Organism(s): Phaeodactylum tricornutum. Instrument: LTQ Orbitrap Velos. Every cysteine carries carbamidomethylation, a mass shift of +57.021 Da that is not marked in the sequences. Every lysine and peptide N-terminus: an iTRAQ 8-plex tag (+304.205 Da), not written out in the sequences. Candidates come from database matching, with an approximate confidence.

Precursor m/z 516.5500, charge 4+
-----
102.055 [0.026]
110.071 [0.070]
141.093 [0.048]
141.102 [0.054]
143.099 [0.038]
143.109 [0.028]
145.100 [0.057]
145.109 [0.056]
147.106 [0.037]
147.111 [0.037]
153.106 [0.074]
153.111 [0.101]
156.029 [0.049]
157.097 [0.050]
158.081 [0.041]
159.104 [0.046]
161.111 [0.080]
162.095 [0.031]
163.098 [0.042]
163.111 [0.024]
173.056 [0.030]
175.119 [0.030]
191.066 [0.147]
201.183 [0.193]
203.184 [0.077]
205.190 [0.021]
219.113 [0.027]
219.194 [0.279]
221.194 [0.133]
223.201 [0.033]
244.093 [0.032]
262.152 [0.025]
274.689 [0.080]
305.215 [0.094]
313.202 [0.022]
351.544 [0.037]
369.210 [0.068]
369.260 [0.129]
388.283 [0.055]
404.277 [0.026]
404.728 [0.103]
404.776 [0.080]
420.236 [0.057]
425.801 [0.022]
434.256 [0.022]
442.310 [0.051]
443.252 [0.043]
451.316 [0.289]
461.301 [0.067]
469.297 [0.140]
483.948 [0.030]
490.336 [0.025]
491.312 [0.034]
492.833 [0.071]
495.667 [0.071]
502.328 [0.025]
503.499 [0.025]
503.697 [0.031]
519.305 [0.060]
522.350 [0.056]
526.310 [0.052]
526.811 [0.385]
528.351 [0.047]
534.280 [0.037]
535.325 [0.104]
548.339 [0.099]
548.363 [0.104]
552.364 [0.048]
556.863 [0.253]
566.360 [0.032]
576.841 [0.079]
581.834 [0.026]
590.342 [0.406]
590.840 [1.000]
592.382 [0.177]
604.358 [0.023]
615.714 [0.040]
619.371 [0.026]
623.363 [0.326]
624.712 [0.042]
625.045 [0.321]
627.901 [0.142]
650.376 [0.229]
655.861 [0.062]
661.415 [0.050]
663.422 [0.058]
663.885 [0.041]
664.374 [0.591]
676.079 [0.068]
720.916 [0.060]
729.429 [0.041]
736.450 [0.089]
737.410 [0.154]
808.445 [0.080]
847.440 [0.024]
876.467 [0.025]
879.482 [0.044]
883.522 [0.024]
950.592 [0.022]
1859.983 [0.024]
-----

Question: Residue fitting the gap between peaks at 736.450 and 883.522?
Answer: Gap of 147.072 observed, consistent with residue mass 147.068 for phenylalanine (F).

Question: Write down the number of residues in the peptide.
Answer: It contains 10 residues.

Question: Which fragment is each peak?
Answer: y_2 = 191.066; y_3 = 623.363; y_4 = 736.450; y_5 = 883.522; b_1²⁺ = 369.260; b_2²⁺ = 404.776; b_3²⁺ = 469.297; b_4²⁺ = 526.811; b_5²⁺ = 590.840; b_6²⁺ = 664.374; b_7²⁺ = 720.916; b_8³⁺ = 625.045; y_2-H2O = 173.056; b_5-H2O²⁺ = 581.834; b_6-NH3²⁺ = 655.861; int LKD = 661.415; E immonium = 102.055; cleaved tag = 305.215

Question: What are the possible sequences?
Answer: KAEDQFLKDG
Match probability: 99%

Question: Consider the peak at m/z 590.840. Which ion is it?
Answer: m/z: 590.840 | Ion: b_5²⁺ | Description: the first 5 residues (KAEDQ), charge 2+

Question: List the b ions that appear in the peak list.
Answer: b1, b2, b3, b4, b5, b6, b7 and b8.

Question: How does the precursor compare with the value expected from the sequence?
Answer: The calculated m/z is 516.5529, so the error is -5.7 ppm.

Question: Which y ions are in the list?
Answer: y2, y3, y4 and y5.